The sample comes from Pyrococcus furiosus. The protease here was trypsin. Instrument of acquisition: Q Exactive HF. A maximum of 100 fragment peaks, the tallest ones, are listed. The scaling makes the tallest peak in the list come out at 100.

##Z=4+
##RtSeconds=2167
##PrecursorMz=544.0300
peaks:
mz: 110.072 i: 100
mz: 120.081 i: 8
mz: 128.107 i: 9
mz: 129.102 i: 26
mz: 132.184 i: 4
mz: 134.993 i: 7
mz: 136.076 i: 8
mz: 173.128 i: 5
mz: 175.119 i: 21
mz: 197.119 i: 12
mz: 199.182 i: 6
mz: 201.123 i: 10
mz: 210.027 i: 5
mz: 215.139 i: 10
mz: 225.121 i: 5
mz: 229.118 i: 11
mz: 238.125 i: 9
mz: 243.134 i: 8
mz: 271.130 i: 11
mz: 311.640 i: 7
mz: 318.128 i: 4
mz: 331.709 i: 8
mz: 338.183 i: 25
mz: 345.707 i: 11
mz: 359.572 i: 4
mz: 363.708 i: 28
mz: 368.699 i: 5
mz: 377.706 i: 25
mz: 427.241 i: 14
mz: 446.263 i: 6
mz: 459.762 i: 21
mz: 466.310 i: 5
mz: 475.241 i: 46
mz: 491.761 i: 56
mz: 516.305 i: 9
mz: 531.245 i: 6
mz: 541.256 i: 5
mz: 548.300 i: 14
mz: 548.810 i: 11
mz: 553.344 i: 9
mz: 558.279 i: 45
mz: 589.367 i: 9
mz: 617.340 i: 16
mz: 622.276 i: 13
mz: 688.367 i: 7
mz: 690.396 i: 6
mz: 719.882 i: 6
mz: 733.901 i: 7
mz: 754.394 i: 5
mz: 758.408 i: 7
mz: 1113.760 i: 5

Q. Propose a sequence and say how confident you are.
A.
1. RM[Oxidation]LLSHVELIDDIM[Oxidation]HYR 99%

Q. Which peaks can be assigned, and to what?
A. 175.12 [y(1)], 338.18 [y(2)], 475.24 [y(3)], 238.13 [y(3)++], 622.28 [y(4)], 311.64 [y(4)++], 617.34 [b(5)], 754.39 [b(6)], 377.71 [b(6)++], 427.24 [b(7)++], 491.76 [b(8)++], 548.30 [b(9)++], 558.28 [y(4)-CH4SO], 531.25 [y(8)-NH3++], 466.31 [b(4)-CH4SO], 553.34 [b(5)-CH4SO], 368.70 [b(6)-H2O++], 173.13 [internal-LS-CO], 201.12 [internal-LS], 215.14 [internal-EL-CO], 229.12 [internal-VE], 243.13 [internal-EL], 110.07 [immonium H], 136.08 [immonium Y]